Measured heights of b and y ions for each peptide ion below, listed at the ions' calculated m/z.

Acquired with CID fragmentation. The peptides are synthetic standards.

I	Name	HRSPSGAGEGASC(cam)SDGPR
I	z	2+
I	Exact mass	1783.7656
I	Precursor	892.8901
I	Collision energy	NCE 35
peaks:
294.167=3 "b(2)"
329.193=53 "y(3)"
750.364=1 "b(8)"
778.315=2 "y(7)"
805.834=2 "b(17)++"
824.361=5 "y(17)++"
879.407=16 "b(9)"
906.373=13 "y(9)"
1007.465=1 "b(11)"
1092.438=1 "y(11)"
1094.497=3 "b(12)"
1163.475=1 "y(12)"
1220.496=3 "y(13)"
1341.560=1 "b(14)"
1404.581=7 "y(15)"
1456.587=100 "b(15)"
1491.613=10 "y(16)"
1513.608=2 "b(16)"
$$$$

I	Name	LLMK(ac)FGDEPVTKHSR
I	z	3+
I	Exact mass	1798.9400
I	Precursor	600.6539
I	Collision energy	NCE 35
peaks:
227.175=8 "b(2)"
358.216=1 "b(3)"
399.210=3 "y(3)"
412.741=6 "y(7)++"
477.262=14 "y(8)++"
527.305=2 "y(4)"
528.321=8 "b(4)"
534.775=4 "y(9)++"
563.286=25 "y(10)++"
586.805=1 "b(10)++"
628.353=2 "y(5)"
636.820=52 "y(11)++"
675.390=5 "b(5)"
701.376=1 "b(12)++"
721.873=33 "y(12)++"
787.393=100 "y(13)++"
813.421=1 "b(14)++"
824.474=1 "y(7)"
843.935=7 "y(14)++"
847.438=5 "b(7)"
953.516=1 "y(8)"
976.481=2 "b(8)"
$$$$

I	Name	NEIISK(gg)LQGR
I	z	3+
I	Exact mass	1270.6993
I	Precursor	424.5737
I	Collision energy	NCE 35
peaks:
175.119=2 "y(1)"
180.603=2 "y(3)++"
232.140=11 "y(2)"
237.145=2 "y(4)++"
244.093=18 "b(2)"
357.177=16 "b(3)"
358.214=9 "y(5)++"
360.199=20 "y(3)"
400.219=4 "b(6)++"
401.730=24 "y(6)++"
456.761=3 "b(7)++"
458.272=32 "y(7)++"
470.261=5 "b(4)"
473.283=11 "y(4)"
514.814=100 "y(8)++"
520.790=3 "b(8)++"
549.301=1 "b(9)++"
557.293=3 "b(5)"
579.336=15 "y(9)++"
799.431=1 "b(6)"
802.453=3 "y(6)"
$$$$

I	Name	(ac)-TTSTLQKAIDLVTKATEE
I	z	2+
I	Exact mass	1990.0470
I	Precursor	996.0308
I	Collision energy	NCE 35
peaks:
332.145=2 "b(3)"
378.151=2 "y(3)"
433.193=8 "b(4)"
449.188=5 "y(4)"
493.779=4 "b(9)++"
546.277=10 "b(5)"
551.293=6 "b(10)++"
559.801=5 "y(10)++"
577.283=26 "y(5)"
595.319=2 "y(11)++"
607.835=4 "b(11)++"
657.369=7 "b(12)++"
659.367=6 "y(12)++"
674.336=5 "b(6)"
678.330=65 "y(6)"
707.893=9 "b(13)++"
723.396=6 "y(13)++"
771.940=3 "b(14)++"
777.399=26 "y(7)"
779.938=8 "y(14)++"
802.430=6 "b(7)"
807.459=41 "b(15)++"
830.462=3 "y(15)++"
857.983=23 "b(16)++"
873.468=45 "b(8)"
873.978=13 "y(16)++"
890.483=69 "y(8)"
922.504=31 "b(17)++"
924.502=23 "y(17)++"
986.552=23 "b(9)"
1005.510=11 "y(9)"
1101.579=100 "b(10)"
1118.594=18 "y(10)"
1189.631=27 "y(11)"
1214.663=11 "b(11)"
1313.731=31 "b(12)"
1317.726=20 "y(12)"
1414.779=19 "b(13)"
1445.785=7 "y(13)"
1542.874=12 "b(14)"
1558.869=5 "y(14)"
1613.911=2 "b(15)"
1659.916=1 "y(15)"
1714.958=1 "b(16)"
$$$$

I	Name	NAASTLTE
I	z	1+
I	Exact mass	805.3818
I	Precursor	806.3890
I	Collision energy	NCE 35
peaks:
249.108=4 "y(2)"
257.124=5 "b(3)"
344.156=3 "b(4)"
362.192=2 "y(3)"
445.204=11 "b(5)"
463.240=10 "y(4)"
550.272=19 "y(5)"
558.288=100 "b(6)"
621.309=22 "y(6)"
659.336=67 "b(7)"
692.346=3 "y(7)"
$$$$